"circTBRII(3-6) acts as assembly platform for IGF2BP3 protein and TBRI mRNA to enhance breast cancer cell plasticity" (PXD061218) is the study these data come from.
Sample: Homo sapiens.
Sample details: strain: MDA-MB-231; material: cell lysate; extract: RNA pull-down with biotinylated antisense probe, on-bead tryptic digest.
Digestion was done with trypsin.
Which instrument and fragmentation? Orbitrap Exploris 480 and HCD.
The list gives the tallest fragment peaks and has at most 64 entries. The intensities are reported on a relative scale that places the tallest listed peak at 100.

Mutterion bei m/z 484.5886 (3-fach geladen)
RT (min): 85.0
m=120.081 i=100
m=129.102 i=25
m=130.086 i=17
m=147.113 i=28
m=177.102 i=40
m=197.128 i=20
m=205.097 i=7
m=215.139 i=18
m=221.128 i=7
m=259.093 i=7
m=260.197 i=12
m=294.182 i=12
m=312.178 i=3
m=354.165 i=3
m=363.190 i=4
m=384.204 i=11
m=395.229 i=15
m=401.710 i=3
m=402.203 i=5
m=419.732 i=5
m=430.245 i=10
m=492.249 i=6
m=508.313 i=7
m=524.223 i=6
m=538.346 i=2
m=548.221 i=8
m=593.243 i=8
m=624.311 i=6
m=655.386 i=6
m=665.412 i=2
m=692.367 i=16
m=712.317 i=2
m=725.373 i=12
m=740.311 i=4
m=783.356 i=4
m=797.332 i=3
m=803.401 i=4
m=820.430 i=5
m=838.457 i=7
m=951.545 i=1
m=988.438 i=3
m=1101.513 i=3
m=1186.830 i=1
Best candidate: EIEEILGTHPWK (good)
Formula: C67H102N16O20; Calculated mass: 1450.7456 Da; Precursor mass error: -1.1 ppm; Bonds covered: 5 of 11; Neutral mass: 1450.744 Da; Stretches of unproven order: E1-E4, G7-H9, P10-W11
Matched peaks: {"y1-H2O": 129.102, "y1-NH3": 130.086, "y1": 147.113, "a2": 215.139, "b3-H2O": 354.165, "y6^2": 363.190, "y7^2": 419.732, "y3": 430.245, "y6": 725.373, "y7": 838.457, "y8": 951.545}